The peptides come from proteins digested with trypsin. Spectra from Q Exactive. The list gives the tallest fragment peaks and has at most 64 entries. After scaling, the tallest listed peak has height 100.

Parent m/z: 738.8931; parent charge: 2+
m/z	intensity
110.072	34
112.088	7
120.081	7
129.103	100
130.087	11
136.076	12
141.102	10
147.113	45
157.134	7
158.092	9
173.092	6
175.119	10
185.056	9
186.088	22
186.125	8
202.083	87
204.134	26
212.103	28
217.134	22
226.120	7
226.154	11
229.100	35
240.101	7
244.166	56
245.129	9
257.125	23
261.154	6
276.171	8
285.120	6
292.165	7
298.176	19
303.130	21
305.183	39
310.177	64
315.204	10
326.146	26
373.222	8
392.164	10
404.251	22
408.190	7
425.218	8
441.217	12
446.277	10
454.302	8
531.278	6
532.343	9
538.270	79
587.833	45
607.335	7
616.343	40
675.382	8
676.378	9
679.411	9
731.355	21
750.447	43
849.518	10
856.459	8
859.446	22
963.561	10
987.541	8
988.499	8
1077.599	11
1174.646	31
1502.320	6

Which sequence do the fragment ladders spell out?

Precursor neutral mass is 1475.772 Da (m/z 738.8931, charge state 2+).

Here is the y series, read from the C-terminus and starting from water plus a proton (19.018):
y1 147.113: +128.095 = K
y2 204.134: +57.021 = G
y3 305.183: +101.049 = T
y4 404.251: +99.068 = V
y5 532.343: +128.092 = K
y6 679.411: +147.068 = F
y7 750.447: +71.036 = A
y8 849.518: +99.071 = V
y9 963.561: +114.043 = N
y10 1077.599: +114.038 = N
y11 1174.646: +97.047 = P
The last y ion falls 302.13 short of MH+, which corresponds to an unread stretch

b ladder (N-terminus first), start = proton (1.007):
b2 202.083: +201.076 = possibly N + S (order not shown)
b3 303.130: +101.047 = T

Together the steps give <201.076>TPNNVAFKVTGK, with each open stretch written as its mass.

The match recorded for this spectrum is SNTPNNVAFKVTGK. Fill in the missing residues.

- SN: calculated 201.075, observed 201.076
The whole peptide comes to 1475.773 Da, against 1475.772 measured.

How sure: secure
Peak annotations: y1-H2O (129.103) | b2 (202.083) | y11²⁺ (587.833) | y1 (147.113) | y7 (750.447) | y3 (305.183) | y11 (1174.646) | int(PNN) (326.146) | y2 (204.134) | y4 (404.251) | b3 (303.130) | y10 (1077.599) | y1-NH3 (130.087) | int(VAFK) (446.277) | y8 (849.518) | y9 (963.561) | y6 (679.411) | y5 (532.343) | b2-NH3 (185.056) | y2-H2O (186.125) | immonium F (120.081) | b3-H2O (285.120)